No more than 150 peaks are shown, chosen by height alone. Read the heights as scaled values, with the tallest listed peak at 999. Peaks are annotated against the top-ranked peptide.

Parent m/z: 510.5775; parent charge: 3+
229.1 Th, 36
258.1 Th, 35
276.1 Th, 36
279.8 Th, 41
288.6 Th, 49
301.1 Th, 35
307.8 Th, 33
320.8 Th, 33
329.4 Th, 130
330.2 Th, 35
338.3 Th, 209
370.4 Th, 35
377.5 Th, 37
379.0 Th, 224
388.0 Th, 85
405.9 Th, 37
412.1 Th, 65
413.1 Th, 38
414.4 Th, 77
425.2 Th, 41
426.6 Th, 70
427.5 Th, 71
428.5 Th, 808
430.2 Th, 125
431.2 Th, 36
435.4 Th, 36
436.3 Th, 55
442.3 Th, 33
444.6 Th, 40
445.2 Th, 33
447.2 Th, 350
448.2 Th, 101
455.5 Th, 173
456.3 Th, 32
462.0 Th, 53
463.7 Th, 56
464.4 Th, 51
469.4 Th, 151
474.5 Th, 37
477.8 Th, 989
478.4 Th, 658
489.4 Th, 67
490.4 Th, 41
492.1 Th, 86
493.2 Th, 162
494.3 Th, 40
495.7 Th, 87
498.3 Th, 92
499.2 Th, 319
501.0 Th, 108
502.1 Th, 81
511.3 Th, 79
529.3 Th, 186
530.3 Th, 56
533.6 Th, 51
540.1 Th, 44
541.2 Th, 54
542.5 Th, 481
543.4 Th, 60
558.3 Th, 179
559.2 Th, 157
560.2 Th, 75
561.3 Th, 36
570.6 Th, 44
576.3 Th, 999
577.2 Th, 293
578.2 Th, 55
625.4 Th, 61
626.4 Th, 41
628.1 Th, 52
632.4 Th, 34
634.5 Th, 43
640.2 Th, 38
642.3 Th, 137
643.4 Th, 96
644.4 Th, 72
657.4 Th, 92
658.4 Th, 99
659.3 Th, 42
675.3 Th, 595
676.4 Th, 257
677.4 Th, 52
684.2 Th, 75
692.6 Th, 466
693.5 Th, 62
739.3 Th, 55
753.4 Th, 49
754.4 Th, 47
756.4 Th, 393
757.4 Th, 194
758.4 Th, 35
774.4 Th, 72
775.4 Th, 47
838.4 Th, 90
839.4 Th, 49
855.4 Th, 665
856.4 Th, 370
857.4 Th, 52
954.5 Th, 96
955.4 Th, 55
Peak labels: 276.1 y(2), 447.2 y(4), 576.3 y(5), 675.3 y(6), 774.4 y(7), 529.3 b(5), 642.3 b(6), 756.4 b(7), 379.0 b(7)++, 855.4 b(8), 428.5 b(8)++, 954.5 b(9), 477.8 b(9)++, 542.5 b(10)++, 692.6 b(13)++, 258.1 y(2)-H2O, 430.2 y(4)-NH3, 558.3 y(5)-H2O, 658.4 y(6)-NH3, 838.4 b(8)-NH3, 431.2 y(4)-NH3 M+1, 448.2 y(4) M+1, 530.3 b(5) M+1, 577.2 y(5) M+1, 659.3 y(6)-NH3 M+1, 676.4 y(6) M+1, 757.4 b(7) M+1, 775.4 y(7) M+1, 839.4 b(8)-NH3 M+1, 856.4 b(8) M+1, 955.4 b(9) M+1
Best match: LGEDNINVVEGNEQ - confident
Molecular formula: C62H100N18O27
Monoisotopic mass: 1528.7005 Da
Explained intensity: 62%
Cleavages seen: 8 of 13
Observed mass: 1528.711 Da
Specificity: one end was not made by the enzyme

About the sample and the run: Organism(s): Anoplocephala perfoliata. Worms homogenised in phosphate buffer with Triton X-100 and protease inhibitors; 100,000 g soluble fraction, TCA/acetone precipitated, 12.5% 1D SDS-PAGE, Coomassie, 10 bands per lane, in-gel trypsin digestion; UltiMate 3000 nanoLC with Orbitrap Fusion MS/MS. The sample: material: whole adult worms, somatic protein; extract: soluble cytosolic protein (100,000 g supernatant). Enzyme: trypsin. Analysis was carried out on Orbitrap Fusion. Fragment masses are of low resolution, good to about 0.5 m/z.